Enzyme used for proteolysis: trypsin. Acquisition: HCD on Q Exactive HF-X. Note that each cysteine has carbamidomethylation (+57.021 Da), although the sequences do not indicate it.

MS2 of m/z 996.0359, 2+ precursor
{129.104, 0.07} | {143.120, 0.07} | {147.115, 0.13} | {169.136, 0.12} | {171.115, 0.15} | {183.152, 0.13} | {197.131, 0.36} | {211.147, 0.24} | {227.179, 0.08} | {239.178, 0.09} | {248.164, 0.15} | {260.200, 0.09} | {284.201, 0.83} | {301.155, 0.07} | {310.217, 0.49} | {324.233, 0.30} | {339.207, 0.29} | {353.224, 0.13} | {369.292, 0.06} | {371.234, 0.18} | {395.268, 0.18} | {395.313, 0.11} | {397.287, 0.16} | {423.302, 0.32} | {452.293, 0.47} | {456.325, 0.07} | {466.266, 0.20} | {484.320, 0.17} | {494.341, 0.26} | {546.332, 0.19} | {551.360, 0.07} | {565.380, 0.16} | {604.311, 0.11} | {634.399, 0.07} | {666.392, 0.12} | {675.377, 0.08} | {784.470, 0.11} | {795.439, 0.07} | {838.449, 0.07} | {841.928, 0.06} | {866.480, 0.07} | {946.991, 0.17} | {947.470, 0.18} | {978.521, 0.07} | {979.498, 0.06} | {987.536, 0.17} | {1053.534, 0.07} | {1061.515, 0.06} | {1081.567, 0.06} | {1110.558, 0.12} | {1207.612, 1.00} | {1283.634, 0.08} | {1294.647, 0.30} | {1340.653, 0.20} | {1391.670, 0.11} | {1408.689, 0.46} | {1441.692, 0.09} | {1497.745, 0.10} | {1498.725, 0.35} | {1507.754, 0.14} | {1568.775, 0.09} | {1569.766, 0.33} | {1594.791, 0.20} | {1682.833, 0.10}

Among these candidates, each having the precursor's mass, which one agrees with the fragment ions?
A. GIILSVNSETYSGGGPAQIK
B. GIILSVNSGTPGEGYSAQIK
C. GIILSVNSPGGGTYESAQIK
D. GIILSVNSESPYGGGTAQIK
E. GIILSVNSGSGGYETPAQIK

Which one? C, GIILSVNSPGGGTYESAQIK.

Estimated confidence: 99%
Fragment annotation: [(129.10, "y1-H2O"), (143.12, "a2"), (147.12, "y1"), (171.12, "b2"), (227.18, "internal II"), (260.20, "y2"), (284.20, "b3"), (301.16, "internal SVN"), (369.29, "a4"), (371.23, "y3-NH3"), (397.29, "b4"), (456.33, "a5"), (484.32, "b5"), (546.33, "y5"), (565.38, "b6-H2O"), (604.31, "y12^2"), (675.38, "y6"), (784.47, "b8"), (838.45, "y7"), (1053.53, "y10"), (1110.56, "y11"), (1207.61, "y12"), (1294.65, "y13"), (1391.67, "y14-NH3"), (1408.69, "y14"), (1507.75, "y15"), (1594.79, "y16")]
Probable second peptide in the scan: VPIIAGTGSNNTAETVAFTK, charge 2, m/z 996.04; its peaks: b2 197.13, y2 248.16, b3 310.22, b4 423.30, b5 494.34, b6 551.36, y6 666.39, y7 795.44, y10 1081.57, y15 1497.75, y16 1568.78